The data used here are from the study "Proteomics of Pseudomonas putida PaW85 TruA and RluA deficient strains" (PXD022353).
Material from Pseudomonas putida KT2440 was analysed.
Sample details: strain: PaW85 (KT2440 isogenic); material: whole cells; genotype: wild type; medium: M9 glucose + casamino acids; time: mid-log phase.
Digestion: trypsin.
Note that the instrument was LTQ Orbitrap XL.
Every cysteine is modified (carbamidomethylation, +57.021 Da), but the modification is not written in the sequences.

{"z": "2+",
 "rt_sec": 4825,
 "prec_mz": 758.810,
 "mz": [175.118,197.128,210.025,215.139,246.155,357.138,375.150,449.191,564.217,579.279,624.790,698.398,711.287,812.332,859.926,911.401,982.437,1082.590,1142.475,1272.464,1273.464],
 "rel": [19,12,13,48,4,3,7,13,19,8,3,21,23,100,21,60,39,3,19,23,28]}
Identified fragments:
y6 812.332
y7 911.401
y8 982.437
y5 711.287
y9 1142.475
y4 564.217
y1 175.118
y3 449.191
b4 375.150
b4-H2O 357.138
Proposed sequence: ASDTCAVTFDNCR - secure, 99%
Theoretical neutral mass: 1515.6082 Da; Share of listed intensity explained: 62%; Bonds covered: 8 of 12; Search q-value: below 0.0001; Protein match: 3-sulfinopropanoyl-CoA desulfinase (PP_3492, Q88H69); Protein positions: 207-219; Species: Pseudomonas putida; Observed mass: 1515.605 Da; Order taken from the database: A1-T4, N11-C12